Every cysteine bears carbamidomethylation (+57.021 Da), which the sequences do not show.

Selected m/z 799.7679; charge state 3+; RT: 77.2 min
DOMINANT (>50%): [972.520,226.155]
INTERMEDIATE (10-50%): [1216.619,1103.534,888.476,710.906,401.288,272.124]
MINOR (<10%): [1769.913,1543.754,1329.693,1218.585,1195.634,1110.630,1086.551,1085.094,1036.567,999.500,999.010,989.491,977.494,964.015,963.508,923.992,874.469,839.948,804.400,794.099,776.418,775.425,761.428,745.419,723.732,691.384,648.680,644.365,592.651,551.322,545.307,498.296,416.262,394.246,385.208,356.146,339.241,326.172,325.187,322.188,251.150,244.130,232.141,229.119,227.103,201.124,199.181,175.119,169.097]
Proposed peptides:
- DLPKPAPEEPGRPGNAALADLLR 99%
Modified residues: none
Elemental formula: C105H173N31O33
Precursor error: +0.3 ppm
Intensity explained: 73%
Cleavages seen: 12 of 22
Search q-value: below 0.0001
Protein: Ribonuclease D (rnd, A1B391)
Location: 308-330
Taxon: Paracoccus denitrificans
Precursor neutral mass: 2396.282 Da
Residues whose order the peaks leave open: P10-R12, P13-D20
Annotation:
  169.097 int(PA)
  175.119 y1
  201.124 a2
  226.155 int(PK)
  227.103 int(PE)
  229.119 b2
  326.172 b3
  339.241 int(LPK)
  356.146 int(PEE)
  394.246 int(PKPA)
  401.288 y3
  551.322 b5
  691.384 y20^3+
  710.906 y14^2+
  723.732 y21^3+
  761.428 y22^3+
  775.425 y15^2+
  794.099 prec-NH3^3+
  839.948 y16^2+
  888.476 y17^2+
  923.992 y18^2+
  963.508 y19-H2O^2+
  964.015 y19-NH3^2+
  972.520 y19^2+
  977.494 b9
  999.010 b20^2+
  1036.567 y20^2+
  1085.094 y21^2+
  1110.630 y11

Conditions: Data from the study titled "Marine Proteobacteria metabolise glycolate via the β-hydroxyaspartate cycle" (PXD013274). Biological source: Paracoccus denitrificans PD1222. Conditions of this sample: strain: PD1222; material: cells; time: mid-exponential phase; extract: SDS lysate, tryptic peptides (SP3). Protease used: trypsin. MS instrument: Q Exactive.